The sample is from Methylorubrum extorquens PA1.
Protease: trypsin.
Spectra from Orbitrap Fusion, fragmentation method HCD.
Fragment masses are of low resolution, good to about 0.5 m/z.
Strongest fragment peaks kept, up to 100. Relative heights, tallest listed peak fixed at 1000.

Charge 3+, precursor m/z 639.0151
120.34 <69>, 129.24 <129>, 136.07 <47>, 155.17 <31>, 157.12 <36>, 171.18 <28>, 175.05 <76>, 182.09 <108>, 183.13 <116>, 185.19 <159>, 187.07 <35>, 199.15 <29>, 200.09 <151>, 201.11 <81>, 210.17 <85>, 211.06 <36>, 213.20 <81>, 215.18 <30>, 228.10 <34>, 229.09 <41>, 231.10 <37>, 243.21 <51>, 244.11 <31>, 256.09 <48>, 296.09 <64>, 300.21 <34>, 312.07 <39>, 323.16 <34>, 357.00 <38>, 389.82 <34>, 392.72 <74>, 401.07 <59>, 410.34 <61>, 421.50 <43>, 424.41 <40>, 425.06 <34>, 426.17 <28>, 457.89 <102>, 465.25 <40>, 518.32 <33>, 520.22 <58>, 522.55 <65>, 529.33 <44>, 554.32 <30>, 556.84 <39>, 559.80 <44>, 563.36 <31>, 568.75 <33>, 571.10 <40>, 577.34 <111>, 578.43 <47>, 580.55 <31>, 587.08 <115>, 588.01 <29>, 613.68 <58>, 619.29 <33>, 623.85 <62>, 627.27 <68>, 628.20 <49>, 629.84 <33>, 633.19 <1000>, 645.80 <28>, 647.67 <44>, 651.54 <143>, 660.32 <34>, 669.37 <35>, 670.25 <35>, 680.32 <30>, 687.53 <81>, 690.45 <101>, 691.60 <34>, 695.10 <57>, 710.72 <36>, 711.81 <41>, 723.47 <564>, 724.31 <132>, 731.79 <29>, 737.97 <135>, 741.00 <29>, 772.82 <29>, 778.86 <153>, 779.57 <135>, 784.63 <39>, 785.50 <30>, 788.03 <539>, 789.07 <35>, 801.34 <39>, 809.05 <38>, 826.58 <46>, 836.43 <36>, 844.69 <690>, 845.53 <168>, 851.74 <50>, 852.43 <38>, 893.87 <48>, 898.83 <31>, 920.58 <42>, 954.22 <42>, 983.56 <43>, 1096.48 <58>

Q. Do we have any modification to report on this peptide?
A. No modification to report.

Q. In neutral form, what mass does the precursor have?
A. 1914.023 Da, where the mass equals 3 times (m/z − 1.00728).

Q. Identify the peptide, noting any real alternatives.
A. QVIEGSEEEIPLFLRR
Assignment confidence: 99%

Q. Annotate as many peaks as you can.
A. {"y(1)": 175.05, "a(2)": 200.09, "b(2)-H2O": 210.17, "b(2)": 228.10, "y(7)(2+) or y(11)-H2O(3+)": 457.89, "y(9)(2+)": 587.08, "p-H2O(3+)": 633.19, "y(10)(2+)": 651.54, "y(5)-NH3": 687.53, "y(12)(2+)": 723.47, "y(13)-H2O(2+)": 778.86, "y(13)(2+)": 788.03, "y(14)(2+)": 844.69}